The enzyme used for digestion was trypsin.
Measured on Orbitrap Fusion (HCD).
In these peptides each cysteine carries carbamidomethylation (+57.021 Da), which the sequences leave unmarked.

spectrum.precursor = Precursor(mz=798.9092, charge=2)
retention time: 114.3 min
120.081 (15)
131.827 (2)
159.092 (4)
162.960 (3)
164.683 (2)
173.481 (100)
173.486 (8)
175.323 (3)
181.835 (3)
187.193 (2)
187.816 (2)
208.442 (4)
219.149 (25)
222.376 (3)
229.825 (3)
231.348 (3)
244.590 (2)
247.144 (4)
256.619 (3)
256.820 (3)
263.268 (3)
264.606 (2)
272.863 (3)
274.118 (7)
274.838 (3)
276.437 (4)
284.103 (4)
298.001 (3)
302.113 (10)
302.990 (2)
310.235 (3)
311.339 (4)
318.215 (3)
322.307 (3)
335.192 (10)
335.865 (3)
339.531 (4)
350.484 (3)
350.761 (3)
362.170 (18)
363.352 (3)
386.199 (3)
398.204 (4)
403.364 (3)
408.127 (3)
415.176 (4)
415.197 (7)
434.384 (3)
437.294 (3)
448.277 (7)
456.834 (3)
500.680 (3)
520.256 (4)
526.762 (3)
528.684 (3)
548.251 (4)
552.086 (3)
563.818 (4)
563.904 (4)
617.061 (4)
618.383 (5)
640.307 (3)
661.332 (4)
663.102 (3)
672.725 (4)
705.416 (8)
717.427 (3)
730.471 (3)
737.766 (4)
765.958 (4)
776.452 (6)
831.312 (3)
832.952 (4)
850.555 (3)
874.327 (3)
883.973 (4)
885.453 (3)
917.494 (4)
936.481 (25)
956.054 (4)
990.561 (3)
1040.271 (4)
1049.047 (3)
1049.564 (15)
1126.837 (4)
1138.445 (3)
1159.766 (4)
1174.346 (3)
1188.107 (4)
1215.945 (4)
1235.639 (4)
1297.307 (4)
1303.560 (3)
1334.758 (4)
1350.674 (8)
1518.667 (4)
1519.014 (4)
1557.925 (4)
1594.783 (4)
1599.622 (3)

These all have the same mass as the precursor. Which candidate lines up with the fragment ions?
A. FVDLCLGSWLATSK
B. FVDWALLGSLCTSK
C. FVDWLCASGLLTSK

Answer: C

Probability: 0.99
Interpreted peaks:
- y3 +TSK, 335.192
- y4 +L, 448.277
- y6 +GL, 618.383
- y7 +S, 705.416
- y8 +A, 776.452
- y9 +C, 936.481
- y10 +L, 1049.564
- y11 +W, 1235.639
- y12 +D, 1350.674
- b2 +FV, 247.144
- b3 +D, 362.170
- b4 +W, 548.251
- b5 +L, 661.332
- a2, 219.149
- a4, 520.256
- DWL internal, 415.197
- imm F, 120.081
- imm W, 159.092